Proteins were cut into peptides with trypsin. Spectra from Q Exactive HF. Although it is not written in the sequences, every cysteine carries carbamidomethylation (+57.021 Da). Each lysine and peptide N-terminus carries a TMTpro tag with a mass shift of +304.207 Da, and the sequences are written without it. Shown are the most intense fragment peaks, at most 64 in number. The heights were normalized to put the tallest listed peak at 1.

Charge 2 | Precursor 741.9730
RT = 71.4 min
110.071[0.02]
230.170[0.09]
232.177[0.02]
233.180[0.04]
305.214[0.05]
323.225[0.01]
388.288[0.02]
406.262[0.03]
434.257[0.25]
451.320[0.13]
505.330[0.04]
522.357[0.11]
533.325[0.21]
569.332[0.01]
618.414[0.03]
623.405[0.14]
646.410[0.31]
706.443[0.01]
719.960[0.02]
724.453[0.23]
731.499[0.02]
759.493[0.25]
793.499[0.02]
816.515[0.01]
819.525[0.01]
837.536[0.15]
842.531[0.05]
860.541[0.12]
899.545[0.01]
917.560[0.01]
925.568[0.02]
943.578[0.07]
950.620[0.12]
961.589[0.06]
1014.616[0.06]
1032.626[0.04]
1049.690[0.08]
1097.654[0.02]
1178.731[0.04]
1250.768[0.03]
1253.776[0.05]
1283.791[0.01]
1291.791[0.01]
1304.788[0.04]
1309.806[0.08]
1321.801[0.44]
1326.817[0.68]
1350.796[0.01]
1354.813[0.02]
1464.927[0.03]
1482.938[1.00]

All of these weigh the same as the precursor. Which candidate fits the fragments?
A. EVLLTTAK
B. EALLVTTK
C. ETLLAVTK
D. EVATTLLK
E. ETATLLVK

The answer is EVLLTTAK, option A. Matches among the b and y ions: 14 for A, 4 for B, 4 for C, 6 for D and 4 for E.

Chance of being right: 99%
Marked peaks:
m/z 451.320: y1+ +K
m/z 522.357: y2+ +A
m/z 623.405: y3+ +T
m/z 724.453: y4+ +T
m/z 837.536: y5+ +L
m/z 950.620: y6+ +L
m/z 1049.690: y7+ +V
m/z 434.257: b1+ +E
m/z 533.325: b2+ +V
m/z 646.410: b3+ +L
m/z 759.493: b4+ +L
m/z 860.541: b5+ +T
m/z 961.589: b6+ +T
m/z 1032.626: b7+ +A
m/z 706.443: y4-H2O+
m/z 819.525: y5-H2O+
m/z 842.531: b5-H2O+
m/z 943.578: b6-H2O+
m/z 1014.616: b7-H2O+
m/z 406.262: a1+
m/z 505.330: a2+
m/z 618.414: a3+
m/z 731.499: a4+
m/z 1482.938: precursor+
m/z 305.214: cleaved tag